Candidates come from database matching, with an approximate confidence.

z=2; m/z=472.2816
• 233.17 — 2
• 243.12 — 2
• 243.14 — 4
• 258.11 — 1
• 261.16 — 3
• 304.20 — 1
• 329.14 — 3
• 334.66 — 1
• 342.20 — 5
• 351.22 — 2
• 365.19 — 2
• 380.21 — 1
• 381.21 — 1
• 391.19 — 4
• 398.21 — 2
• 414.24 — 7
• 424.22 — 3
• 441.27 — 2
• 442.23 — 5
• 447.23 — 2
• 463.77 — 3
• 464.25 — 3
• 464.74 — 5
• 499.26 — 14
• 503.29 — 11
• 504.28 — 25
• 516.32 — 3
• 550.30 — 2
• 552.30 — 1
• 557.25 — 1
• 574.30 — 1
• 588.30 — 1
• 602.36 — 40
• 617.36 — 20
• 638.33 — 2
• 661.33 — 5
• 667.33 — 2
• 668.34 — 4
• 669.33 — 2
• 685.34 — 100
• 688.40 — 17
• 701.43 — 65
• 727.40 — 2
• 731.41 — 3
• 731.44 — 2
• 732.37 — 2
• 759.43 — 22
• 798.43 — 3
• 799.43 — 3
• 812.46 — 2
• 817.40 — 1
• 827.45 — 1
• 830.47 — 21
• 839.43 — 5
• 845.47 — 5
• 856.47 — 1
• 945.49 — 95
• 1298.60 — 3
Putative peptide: LEVVNK(+86.04)R
How sure: 0.75
Not ruled out: nothing close
Measured neutral mass: 942.549 Da
Marked peaks: 243.14 -> b2 | 342.20 -> b3 | 351.22 -> y5^2 | 441.27 -> b4 | 442.23 -> EVVN internal | 463.77 -> prec-NH3^2 | 503.29 -> y3 | 602.36 -> y4 | 701.43 -> y5 | 812.46 -> y6-H2O | 830.47 -> y6

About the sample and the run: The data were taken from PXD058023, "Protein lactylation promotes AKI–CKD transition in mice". The sample under study is from Mus musculus. The study asks whether protein lactylation drives the transition from acute kidney injury to chronic kidney disease in mice. Severe and moderate ischemic AKI models (35 or 25 min bilateral renal ischemia) were compared, and the lactylome of kidney tissue was profiled over time after injury. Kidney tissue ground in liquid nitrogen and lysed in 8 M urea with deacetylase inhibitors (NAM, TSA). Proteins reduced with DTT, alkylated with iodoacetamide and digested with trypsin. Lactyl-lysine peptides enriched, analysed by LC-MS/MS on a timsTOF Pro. Conditions of this sample: material: kidney. enzyme=trypsin. Instrument | timsTOF Pro. Where isotope peaks gave a fragment's charge, it was converted to its singly charged m/z.